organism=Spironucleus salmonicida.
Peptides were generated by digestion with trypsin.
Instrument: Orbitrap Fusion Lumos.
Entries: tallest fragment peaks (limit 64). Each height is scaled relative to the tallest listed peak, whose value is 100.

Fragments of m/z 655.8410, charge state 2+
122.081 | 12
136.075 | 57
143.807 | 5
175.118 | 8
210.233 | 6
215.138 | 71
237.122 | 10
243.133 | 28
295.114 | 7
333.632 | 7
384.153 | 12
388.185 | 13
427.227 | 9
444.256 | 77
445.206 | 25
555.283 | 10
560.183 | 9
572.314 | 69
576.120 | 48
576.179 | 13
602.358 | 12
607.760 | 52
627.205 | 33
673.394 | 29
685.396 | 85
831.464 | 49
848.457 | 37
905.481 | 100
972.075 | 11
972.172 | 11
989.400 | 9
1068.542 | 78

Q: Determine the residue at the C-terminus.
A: It is arginine (R).

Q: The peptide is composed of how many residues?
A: Residues: 11.

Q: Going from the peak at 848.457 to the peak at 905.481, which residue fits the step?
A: The gap equals 57.024 and corresponds to glycine (G), which has a residue mass of 57.021.

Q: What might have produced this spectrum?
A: ELYGYIQPATR, probability 99%

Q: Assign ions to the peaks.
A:
| m/z | ion |
|---|---|
| 136.075 | imm Y |
| 175.118 | y1 |
| 215.138 | a2 |
| 243.133 | b2 |
| 384.153 | YGY internal |
| 388.185 | b3-H2O |
| 427.227 | y4-NH3 |
| 444.256 | y4 |
| 445.206 | b4-H2O |
| 555.283 | y5-NH3 |
| 572.314 | y5 |
| 685.396 | y6 |
| 848.457 | y7 |
| 905.481 | y8 |
| 1068.542 | y9 |

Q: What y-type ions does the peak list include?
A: y1, y4, y5, y6, y7, y8 and y9.

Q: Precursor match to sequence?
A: m/z calculated: 655.8406. Resulting error: +0.6 ppm.

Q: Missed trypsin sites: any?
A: No missed cleavages.